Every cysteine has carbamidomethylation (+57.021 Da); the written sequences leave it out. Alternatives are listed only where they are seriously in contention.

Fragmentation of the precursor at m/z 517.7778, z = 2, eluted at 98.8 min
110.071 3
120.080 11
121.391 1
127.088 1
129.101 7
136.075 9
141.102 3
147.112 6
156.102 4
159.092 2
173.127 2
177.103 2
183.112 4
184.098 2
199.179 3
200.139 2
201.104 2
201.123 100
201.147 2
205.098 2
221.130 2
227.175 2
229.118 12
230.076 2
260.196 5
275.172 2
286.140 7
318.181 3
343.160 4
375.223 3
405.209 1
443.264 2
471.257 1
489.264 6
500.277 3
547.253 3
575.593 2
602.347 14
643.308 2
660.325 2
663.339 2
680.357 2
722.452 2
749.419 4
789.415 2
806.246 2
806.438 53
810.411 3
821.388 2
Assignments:
mz,ion
147.11,y1
260.20,y2
375.22,y3
489.26,y4
602.35,y5
749.42,y6
806.44,y7
229.12,b2
286.14,b3
129.10,y1-H2O
471.26,y4-H2O
789.42,y7-NH3
643.31,b6-NH3
201.12,a2
177.10,int(GF-CO)
205.10,int(GF)
230.08,int(ND)
318.18,int(IGF)
343.16,int(LND)
120.08,imm(F)
Best hit: DIGFLNDLK (very strong, 99%)
Molecular formula: C47H75N11O15
Mass error: -3.2 ppm
Matched intensity: 78%
Observed mass: 1033.541 Da
Residues the ladder does not order: D1-I2

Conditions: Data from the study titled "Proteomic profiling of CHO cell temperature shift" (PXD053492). The material is from Cricetulus griseus. Sample details: strain: CHO-K1 (monoclonal antibody producing); material: cells; medium: SFM-II; treatment: temperature shift to 31 °C. The protease used was trypsin. Instrument: Orbitrap Eclipse; fragmentation: HCD.